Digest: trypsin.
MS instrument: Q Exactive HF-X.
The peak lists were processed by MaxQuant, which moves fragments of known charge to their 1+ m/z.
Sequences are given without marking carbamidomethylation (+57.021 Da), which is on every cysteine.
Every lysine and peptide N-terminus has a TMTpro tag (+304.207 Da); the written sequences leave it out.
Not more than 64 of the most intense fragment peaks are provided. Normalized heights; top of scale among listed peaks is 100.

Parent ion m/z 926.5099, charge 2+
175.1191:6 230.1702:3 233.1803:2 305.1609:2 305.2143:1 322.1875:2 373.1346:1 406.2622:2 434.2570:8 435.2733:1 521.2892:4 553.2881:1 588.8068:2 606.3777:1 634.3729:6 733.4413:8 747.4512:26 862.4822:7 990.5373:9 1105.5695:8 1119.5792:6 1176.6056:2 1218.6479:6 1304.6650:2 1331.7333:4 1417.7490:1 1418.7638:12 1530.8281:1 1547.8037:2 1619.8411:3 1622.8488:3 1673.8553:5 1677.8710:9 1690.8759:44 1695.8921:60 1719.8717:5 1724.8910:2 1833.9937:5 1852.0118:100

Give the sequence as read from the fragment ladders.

Since the precursor at m/z 926.5099 has charge 2+, its neutral mass is 1851.005 Da.

y series, reading in from the C-terminus, initial value water plus a proton (19.018):
y1 175.1191: +156.1013 = R
y2 322.1875: +147.0684 = F
y3 435.2733: +113.0858 = L/I
y? 747.4512: +312.1779 = a gap of unknown composition
y? 1119.5792: +372.1280 = a gap of unknown composition
y? 1218.6479: +99.0687 = V
y? 1331.7333: +113.0854 = L/I
y? 1418.7638: +87.0305 = S
Mass difference, last y ion to MH+: 433.25 = E with the terminal +304.21

The b series is read from the N-terminus and starts from a proton (1.007):
b1 434.2570: +433.2497 = E with the terminal +304.21
b2 521.2892: +87.0322 = S
b3 634.3729: +113.0837 = L/I
b4 733.4413: +99.0684 = V
b5 862.4822: +129.0409 = E
b6 990.5373: +128.0551 = Q
b7 1105.5695: +115.0322 = D
b8 1176.6056: +71.0361 = A
b9 1304.6650: +128.0594 = Q
b10 1417.7490: +113.0840 = L/I
b11 1530.8281: +113.0791 = L/I
From the final b ion to the full peptide (MH+, water subtracted): 303.17 = a gap that may be F + R (this step gives no order)

The sequence assigned to this spectrum is ESLVEQDAQLLFR, and its computed mass is 1851.006 Da. Note that the steps do not separate L from I.

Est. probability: 99%
Assignments:
m/z 175.1191: y1
m/z 305.1609: y2-17
m/z 305.2143: whole tag
m/z 322.1875: y2
m/z 373.1346: internal EQD
m/z 406.2622: a1
m/z 434.2570: b1
m/z 435.2733: y3
m/z 521.2892: b2
m/z 606.3777: a3
m/z 634.3729: b3
m/z 733.4413: b4
m/z 747.4512: y6
m/z 862.4822: b5
m/z 990.5373: b6
m/z 1105.5695: b7
m/z 1119.5792: y9
m/z 1176.6056: b8
m/z 1218.6479: y10
m/z 1304.6650: b9
m/z 1331.7333: y11
m/z 1417.7490: b10
m/z 1418.7638: y12
m/z 1530.8281: b11
m/z 1852.0118: precursor